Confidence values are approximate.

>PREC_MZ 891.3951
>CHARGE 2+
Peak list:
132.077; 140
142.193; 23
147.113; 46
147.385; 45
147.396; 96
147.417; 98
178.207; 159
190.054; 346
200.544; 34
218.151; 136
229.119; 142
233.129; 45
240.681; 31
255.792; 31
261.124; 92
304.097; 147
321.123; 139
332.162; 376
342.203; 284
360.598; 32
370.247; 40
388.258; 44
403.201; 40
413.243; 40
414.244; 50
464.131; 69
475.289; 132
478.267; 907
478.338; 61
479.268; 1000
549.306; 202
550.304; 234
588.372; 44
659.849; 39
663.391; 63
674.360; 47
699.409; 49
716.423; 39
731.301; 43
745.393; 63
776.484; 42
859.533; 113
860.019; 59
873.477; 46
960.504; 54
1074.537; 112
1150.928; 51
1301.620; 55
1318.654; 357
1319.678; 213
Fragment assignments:
- 147.113: y1
- 388.258: y3
- 475.289: y4
- 588.372: y5
- 716.423: y6
- 960.504: y8
- 1074.537: y9
- 1318.654: y11
- 659.849: y11++
- 190.054: b1
- 304.097: b2
- 464.131: b3
- 370.247: y3-H2O
- 699.409: y6-NH3
- 1301.620: y11-NH3
- 731.301: internal PFNDEQ
Proposed sequence: [Acetyl]-M[Oxidation]NC[Carbamidomethyl]PFNDEQLSQLK
Posterior probability: 99%
Formula: C74H116N20O27S2
Monoisotopic mass: 1780.7760 Da
Explained intensity: 24%
Bond coverage: 10 of 13
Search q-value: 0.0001
From protein: STI1 domain-containing protein (LOC113497270, A0A7E5VWR0)
Residues: 1-14
Species: Trichoplusia ni

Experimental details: The study covers Spodoptera frugiperda and Trichoplusia ni. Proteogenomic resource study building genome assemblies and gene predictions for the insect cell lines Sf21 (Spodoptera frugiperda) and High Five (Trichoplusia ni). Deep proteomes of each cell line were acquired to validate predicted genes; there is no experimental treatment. Sample conditions: strain: High Five; material: cells; extract: tryptic peptides, high pH reversed-phase prefractionated; method: MaxQuant Andromeda peak list, HCD FTMS. Digestion of the proteins employed trypsin. The peak lists were processed by MaxQuant, which moves fragments of known charge to their 1+ m/z.